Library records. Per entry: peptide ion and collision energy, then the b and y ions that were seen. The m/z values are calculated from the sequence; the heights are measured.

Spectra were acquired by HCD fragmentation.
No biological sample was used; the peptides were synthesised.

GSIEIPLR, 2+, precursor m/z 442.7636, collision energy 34
145.061	8	b2
175.119	71	y1
258.145	10	b3
385.256	64	y3
498.340	60	y4
627.382	100	y5
740.466	13	y6

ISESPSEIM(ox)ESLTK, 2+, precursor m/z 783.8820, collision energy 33
147.113	19	y1
201.123	44	b2
248.160	17	y2
330.166	13	b3
361.245	7	y3
417.198	10	b4
419.223	2	y7++
448.277	18	y4
514.251	5	b5
575.787	71	y10++
577.319	14	y5
619.303	14	y11++
724.355	27	y6
730.325	2	b7
837.439	24	y7
966.481	21	y8
1053.513	38	y9
1150.566	100	y10
1237.598	31	y11
1366.641	13	y12
1453.673	16	y13

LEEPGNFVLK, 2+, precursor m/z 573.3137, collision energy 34
147.113	29	y1
243.134	100	b2
260.197	18	y2
359.265	8	y3
372.177	5	b3
387.729	20	y7++
506.334	12	y4
620.377	2	y5
677.398	15	y6
774.451	92	y7
903.493	24	y8
1032.536	9	y9

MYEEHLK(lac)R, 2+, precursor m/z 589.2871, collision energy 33
175.119	22	y1
295.111	26	b2
313.193	19	y4++
375.235	25	y2
377.714	8	y5++
424.154	11	b3
442.235	13	y6++
488.319	35	y3
523.767	39	y7++
553.196	2	b4
625.378	60	y4
690.255	6	b5
754.421	55	y5
803.339	3	b6
883.463	100	y6
1003.455	2	b7
1046.526	44	y7

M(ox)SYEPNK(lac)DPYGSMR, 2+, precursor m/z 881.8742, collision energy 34
175.119	31	y1
235.075	35	b2
393.191	5	y3
398.138	25	b3
450.213	6	y4
527.181	5	b4
618.788	11	y10++
710.329	100	y6
825.356	12	y7
1139.515	5	y9
1236.568	78	y10
1365.610	14	y11
1528.674	6	y12